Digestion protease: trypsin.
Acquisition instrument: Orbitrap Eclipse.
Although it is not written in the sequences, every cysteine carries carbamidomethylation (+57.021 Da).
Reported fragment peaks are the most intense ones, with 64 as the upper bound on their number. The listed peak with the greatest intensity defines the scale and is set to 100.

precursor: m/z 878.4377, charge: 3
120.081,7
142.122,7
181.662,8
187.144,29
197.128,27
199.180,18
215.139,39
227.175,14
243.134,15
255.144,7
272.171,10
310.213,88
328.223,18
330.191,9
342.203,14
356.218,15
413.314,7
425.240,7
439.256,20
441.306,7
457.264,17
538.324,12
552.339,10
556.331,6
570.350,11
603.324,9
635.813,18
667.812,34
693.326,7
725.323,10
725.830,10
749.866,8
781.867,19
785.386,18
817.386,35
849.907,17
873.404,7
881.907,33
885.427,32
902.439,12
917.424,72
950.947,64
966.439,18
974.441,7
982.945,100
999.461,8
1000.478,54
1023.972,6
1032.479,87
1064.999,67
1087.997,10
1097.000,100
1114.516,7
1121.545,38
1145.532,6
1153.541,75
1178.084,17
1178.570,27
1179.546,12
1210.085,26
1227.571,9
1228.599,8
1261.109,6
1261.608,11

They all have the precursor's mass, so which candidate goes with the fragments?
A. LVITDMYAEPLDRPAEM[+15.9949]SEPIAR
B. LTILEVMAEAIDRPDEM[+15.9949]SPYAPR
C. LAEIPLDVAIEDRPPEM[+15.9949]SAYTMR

B: LTILEVMAEAIDRPDEM[+15.9949]SPYAPR.

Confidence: 99%
Assigned peaks:
m/z 187.144: a_2
m/z 197.128: b_2-H2O
m/z 199.180: int. IL-CO
m/z 215.139: b_2
m/z 227.175: int. IL
m/z 243.134: int. LE
m/z 255.144: y_2-NH3
m/z 272.171: y_2
m/z 310.213: b_3-H2O
m/z 328.223: b_3
m/z 342.203: int. LEV
m/z 356.218: int. ILE
m/z 413.314: a_4
m/z 441.306: b_4
m/z 457.264: int. TILE
m/z 552.339: b_5-H2O
m/z 570.350: b_5
m/z 603.324: y_5
m/z 635.813: y_11-CH4SO++
m/z 667.812: y_11++
m/z 693.326: y_12-CH4SO++
m/z 725.323: y_12++
m/z 725.830: y_12++ iso1
m/z 749.866: y_13-CH4SO++
m/z 781.867: y_13++
m/z 785.386: y_14-CH4SO++
m/z 817.386: y_14++
m/z 849.907: y_15-CH4SO++
m/z 881.907: y_15++
m/z 885.427: y_16-CH4SO++
m/z 902.439: y_8-CH4SO
m/z 917.424: y_16++
m/z 950.947: y_17-CH4SO++
m/z 966.439: y_8
m/z 974.441: y_17-NH3++
m/z 982.945: y_17++
m/z 1000.478: y_18-CH4SO++
m/z 1023.972: y_18-NH3++
m/z 1032.479: y_18++
m/z 1064.999: y_19-CH4SO++
m/z 1087.997: y_19-H2O++
m/z 1097.000: y_19++
m/z 1114.516: y_10-CH4SO
m/z 1121.545: y_20-CH4SO++
m/z 1153.541: y_20++
m/z 1178.084: y_21-CH4SO++
m/z 1210.085: y_21++